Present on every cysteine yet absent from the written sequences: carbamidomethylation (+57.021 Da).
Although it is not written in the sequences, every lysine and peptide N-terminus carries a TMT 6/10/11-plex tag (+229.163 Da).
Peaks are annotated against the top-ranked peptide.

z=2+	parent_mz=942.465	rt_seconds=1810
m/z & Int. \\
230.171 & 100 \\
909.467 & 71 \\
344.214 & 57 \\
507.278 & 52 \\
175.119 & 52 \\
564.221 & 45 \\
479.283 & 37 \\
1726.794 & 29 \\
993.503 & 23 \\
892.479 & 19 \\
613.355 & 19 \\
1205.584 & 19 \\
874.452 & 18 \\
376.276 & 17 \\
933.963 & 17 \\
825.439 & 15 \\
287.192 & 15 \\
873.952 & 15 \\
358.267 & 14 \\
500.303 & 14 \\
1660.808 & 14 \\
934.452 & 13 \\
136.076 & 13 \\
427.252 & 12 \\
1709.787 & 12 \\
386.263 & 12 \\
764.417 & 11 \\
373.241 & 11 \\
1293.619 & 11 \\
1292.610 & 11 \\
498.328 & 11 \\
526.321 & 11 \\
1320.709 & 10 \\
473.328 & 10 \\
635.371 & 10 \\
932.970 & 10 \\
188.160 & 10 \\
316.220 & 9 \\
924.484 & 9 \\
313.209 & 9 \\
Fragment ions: y1 (175.12), y4 (564.22), b1 (287.19), b2 (386.26), b3 (500.30), b5 (764.42), b6 (892.48), b10 (1320.71), b13 (1709.79), b6-H2O (874.45), a2 (358.27), precursor-NH3²⁺ (933.96), imm. Y (136.08), cleaved tag (230.17)
Candidate: GVNYTQLSIDNCDR (almost certain)
Modifications: only the fixed ones
Chemical formula: C75[13C]4H127N22[15N]O28S
Cleavages seen: 7 of 13
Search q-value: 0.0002
Protein match: Titin (TTN, Q8WZ42)
Organism: Homo sapiens
Neutral mass: 1882.915 Da
Stretches of unproven order: Y4-T5, L7-D10, N11-D13

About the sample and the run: The material is from Homo sapiens. Sample conditions: run type: fraction series; material: synovial tissue; mixed groups: rheumatoid arthritis pools and osteoarthritis pools; extract: high pH reversed-phase peptide fraction. Peptides were produced with trypsin as the protease. Setup: Q Exactive, HCD.